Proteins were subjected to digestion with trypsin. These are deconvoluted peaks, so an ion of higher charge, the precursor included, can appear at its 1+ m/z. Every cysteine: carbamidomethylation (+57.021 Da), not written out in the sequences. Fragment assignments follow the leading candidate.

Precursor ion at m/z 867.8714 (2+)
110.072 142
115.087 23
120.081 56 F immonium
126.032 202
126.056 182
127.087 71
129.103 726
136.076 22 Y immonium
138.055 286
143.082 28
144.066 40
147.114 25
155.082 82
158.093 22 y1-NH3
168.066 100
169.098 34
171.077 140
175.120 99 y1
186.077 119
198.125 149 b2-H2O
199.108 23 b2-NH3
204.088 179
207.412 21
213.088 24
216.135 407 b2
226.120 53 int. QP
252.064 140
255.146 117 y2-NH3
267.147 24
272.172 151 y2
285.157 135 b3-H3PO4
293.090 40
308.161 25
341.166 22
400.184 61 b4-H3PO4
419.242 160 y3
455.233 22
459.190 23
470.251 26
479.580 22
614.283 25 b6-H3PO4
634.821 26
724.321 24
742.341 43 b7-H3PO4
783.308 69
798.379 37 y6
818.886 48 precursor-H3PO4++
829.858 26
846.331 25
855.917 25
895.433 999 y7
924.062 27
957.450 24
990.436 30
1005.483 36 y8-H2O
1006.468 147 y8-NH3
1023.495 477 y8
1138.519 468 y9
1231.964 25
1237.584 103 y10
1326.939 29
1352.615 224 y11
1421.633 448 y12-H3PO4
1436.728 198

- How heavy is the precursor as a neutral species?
  Neutral mass: 1733.728 Da; formula: (m/z − 1.00728) × 2.

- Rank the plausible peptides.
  {"SKS(+79.97)DVDQPSYEFPR": "99%"}

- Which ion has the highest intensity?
  The peak at m/z 895.433 comes from y7, that is, the last 7 residues (PSYEFPR), charge 1+.